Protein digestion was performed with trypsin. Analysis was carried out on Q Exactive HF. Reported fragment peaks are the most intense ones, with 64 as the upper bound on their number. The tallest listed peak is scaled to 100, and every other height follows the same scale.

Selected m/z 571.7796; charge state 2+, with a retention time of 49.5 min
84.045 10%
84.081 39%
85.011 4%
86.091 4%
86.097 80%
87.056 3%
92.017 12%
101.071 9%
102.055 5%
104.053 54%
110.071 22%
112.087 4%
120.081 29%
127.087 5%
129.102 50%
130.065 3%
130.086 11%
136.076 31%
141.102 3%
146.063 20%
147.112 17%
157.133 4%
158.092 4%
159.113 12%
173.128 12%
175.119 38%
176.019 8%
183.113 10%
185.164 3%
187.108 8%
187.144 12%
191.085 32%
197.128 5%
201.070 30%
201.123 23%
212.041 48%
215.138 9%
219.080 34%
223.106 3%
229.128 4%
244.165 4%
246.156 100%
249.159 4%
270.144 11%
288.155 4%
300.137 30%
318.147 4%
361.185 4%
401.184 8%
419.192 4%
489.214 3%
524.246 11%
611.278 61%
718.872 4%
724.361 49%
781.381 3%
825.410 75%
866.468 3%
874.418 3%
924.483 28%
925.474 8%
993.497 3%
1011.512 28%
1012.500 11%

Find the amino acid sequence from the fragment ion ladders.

From precursor m/z 571.7796 and charge 2+, the neutral mass comes to 1141.545 Da.

y ions in order from the C-terminus, measured from water plus a proton (19.018):
y1 175.119: +156.101 = R
y2 246.156: +71.037 = A
y3 361.185: +115.029 = D
y4 524.246: +163.061 = Y
y5 611.278: +87.032 = S
y6 724.361: +113.083 = L/I
y7 825.410: +101.049 = T
y8 924.483: +99.073 = V
y9 1011.512: +87.029 = S
From the end of the y ladder to the whole peptide (MH+): 131.04 = M

b ions, from the N-terminus, starting at a proton (1.007):
b2 219.080: +218.073 = possibly A + M(+15.99), or M + S (order not shown)
b3 318.147: +99.067 = V
b4 419.192: +101.045 = T

Calculated mass 1141.544 Da; matched peptide MSVTLSYDAR. The steps do not tell L from I, so the letters chosen there are not shown by the ladders.

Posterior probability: 0.99
Fragment assignments:
immonium L/I 86.097
immonium M 104.053
immonium R-NH3 112.087
immonium Y 136.076
y1-NH3 158.092
SV-CO internal 159.113
VT-CO internal 173.128
y1 175.119
VT-H2O internal 183.113
SV internal 187.108
TL-CO internal 187.144
a2 191.085
TL-H2O internal 197.128
b2-H2O 201.070
VT internal 201.123
TL internal 215.138
b2 219.080
y2-NH3 229.128
y2 246.156
SVT-H2O internal 270.144
SVT internal 288.155
b3-H2O 300.137
b3 318.147
y3 361.185
b4-H2O 401.184
b4 419.192
y4 524.246
y5 611.278
y6 724.361
y7 825.410
y8 924.483
y9-H2O 993.497
y9 1011.512